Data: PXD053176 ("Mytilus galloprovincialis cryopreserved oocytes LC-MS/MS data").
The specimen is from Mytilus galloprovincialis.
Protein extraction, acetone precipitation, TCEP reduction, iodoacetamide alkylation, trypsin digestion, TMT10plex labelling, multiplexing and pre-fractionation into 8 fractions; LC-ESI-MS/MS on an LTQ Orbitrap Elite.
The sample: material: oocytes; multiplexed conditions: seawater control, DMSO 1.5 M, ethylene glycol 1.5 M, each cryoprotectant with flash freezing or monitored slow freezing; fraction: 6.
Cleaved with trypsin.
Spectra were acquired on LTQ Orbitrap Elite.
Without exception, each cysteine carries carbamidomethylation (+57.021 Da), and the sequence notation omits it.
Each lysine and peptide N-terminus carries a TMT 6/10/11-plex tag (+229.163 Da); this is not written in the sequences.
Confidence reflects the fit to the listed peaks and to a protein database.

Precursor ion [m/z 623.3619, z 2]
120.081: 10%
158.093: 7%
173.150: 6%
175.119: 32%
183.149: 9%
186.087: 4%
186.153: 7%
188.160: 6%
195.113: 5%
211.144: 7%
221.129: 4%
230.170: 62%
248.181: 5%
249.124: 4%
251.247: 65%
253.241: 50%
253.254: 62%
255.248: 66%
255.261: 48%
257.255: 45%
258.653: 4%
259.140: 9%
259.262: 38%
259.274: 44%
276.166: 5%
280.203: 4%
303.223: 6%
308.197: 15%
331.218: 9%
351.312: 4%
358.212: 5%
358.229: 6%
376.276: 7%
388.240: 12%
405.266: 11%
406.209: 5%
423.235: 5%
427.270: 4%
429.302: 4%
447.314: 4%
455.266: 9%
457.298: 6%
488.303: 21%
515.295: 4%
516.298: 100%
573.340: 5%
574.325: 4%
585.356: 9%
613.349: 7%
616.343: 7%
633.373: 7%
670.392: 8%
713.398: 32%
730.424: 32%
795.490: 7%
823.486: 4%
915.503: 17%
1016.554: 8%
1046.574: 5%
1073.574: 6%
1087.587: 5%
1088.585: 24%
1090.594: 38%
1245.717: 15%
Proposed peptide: TGQPPIFTR
Reliability: almost certain, 99%
Chemical formula: C54[13C]4H93N14[15N]O15 | Error: +1.0 ppm | Matched intensity: 41% | Bonds covered: 7 of 8 | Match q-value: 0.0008
Identified fragments: b3 (516.30); whole tag (230.17); y1 (175.12); y6-17 (713.40); y6 (730.42); a3 (488.30); y8 (915.50); int(PPI) (308.20); precursor (1245.72); b2 (388.24); imm F (120.08); b1 (331.22); int(PPIF) (455.27); a4 (585.36); y2-17 (259.14); a6 (795.49); y5-17 (616.34); b4 (613.35); y5 (633.37); y1-17 (158.09); a1 (303.22); y3-17 (406.21); y2 (276.17); y3 (423.24); int(PIF) (358.21); b6 (823.49)